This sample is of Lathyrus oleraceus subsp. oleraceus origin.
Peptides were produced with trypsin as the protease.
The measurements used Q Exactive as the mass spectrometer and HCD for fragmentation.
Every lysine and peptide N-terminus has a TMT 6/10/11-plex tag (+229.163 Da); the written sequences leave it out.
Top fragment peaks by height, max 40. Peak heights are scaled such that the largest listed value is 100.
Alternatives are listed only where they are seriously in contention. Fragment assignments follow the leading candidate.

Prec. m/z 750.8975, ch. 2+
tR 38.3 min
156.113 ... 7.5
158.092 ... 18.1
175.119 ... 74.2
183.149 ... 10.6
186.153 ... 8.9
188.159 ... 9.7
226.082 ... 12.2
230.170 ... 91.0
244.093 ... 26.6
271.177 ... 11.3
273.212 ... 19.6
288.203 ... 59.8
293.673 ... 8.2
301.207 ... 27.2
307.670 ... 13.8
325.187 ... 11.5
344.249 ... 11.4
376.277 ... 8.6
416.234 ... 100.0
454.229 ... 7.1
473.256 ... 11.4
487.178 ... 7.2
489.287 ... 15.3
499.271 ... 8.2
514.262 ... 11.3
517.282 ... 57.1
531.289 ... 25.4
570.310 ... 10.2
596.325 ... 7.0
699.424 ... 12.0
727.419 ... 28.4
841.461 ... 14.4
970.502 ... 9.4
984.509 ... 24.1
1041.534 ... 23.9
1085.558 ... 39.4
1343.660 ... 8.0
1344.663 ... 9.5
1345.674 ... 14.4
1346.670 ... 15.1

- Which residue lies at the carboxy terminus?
  R = arginine.

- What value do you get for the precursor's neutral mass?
  With 1.00728 as the proton mass, (m/z − 1.00728) × 2 = 1499.780 Da.

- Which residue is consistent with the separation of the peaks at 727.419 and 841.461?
  A gap of 114.042 fits asparagine (N), residue mass 114.043.

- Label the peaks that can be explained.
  {"158.092": "y1-NH3+", "175.119": "y1+", "226.082": "int(NE-H2O)", "230.170": "tag ion", "244.093": "int(NE)", "271.177": "y2-NH3+", "273.212": "a1+", "288.203": "y2+", "301.207": "b1+", "325.187": "int(PIN)", "416.234": "b2+", "454.229": "int(PINE)", "487.178": "int(NENE)", "489.287": "a3+", "499.271": "b3-H2O+", "514.262": "y4-NH3+", "517.282": "b3+", "531.289": "y4+", "596.325": "b4-H2O+", "699.424": "a5+", "727.419": "b5+", "841.461": "b6+", "970.502": "b7+", "984.509": "y8+", "1085.558": "y9+"}

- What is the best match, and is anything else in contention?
  ADTPINENEIR
Assignment confidence: 99%

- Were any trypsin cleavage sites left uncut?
  None.

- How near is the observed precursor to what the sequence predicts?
  Using the theoretical m/z of 750.8964, one obtains an error of +1.4 ppm.

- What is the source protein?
  DNA/RNA-binding protein Alba-like domain-containing protein (KIW84_052054, A0A9D5AGX4, Pisum sativum), residues 12 to 22 (other genes whose proteins hold it: 1).

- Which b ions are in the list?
  b1, b2, b3, b5, b6 and b7.